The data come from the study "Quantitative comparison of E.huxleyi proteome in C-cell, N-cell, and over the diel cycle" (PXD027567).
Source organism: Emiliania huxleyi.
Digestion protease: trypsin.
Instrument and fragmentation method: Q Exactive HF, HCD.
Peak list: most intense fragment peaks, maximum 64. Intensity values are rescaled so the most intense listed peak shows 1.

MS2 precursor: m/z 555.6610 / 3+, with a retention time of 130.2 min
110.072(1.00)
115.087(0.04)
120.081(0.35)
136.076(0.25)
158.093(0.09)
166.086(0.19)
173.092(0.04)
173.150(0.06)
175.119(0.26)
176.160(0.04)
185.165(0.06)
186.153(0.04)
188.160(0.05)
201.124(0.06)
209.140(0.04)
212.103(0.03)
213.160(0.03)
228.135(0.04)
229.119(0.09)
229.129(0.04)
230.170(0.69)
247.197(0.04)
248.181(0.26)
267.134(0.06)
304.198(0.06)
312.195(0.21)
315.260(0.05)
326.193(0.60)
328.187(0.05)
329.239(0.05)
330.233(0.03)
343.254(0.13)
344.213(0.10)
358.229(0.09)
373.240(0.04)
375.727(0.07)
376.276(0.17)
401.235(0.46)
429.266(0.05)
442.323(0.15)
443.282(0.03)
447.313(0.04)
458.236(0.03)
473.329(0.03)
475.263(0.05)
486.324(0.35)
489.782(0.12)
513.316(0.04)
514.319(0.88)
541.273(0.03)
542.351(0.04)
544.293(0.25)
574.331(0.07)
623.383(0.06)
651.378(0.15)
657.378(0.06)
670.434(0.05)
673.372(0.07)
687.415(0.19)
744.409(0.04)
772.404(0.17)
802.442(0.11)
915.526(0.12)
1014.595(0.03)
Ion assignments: 110.072 (immonium H); 158.093 (y1-NH3); 173.092 (internal TA); 175.119 (y1); 185.165 (internal VI-CO); 201.124 (internal ID-CO); 213.160 (internal VI); 228.135 (internal VQ); 229.119 (internal ID); 229.129 (y2-NH3); 230.170 (cleaved tag); 326.193 (b4++); 328.187 (internal VID); 344.213 (b1); 373.240 (a2); 375.727 (b5++); 401.235 (b2); 458.236 (y4-NH3); 475.263 (y4); 486.324 (a3); 489.782 (b7++); 514.319 (b3); 574.331 (y5); 623.383 (a4); 651.378 (b4); 687.415 (y6); 802.442 (y7); 915.526 (y8); 1014.595 (y9)
First choice: [+229.1629]-NGIHVIDLVQTAR
Posterior probability: 99%
Mods: a TMT 6/10/11-plex tag on the N-terminus
Monoisotopic mass: 1663.9572 Da
Error: +2.4 ppm
Explained intensity: 64%
Backbone bonds with an ion: 10 of 12
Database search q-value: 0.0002
Species: Emiliania huxleyi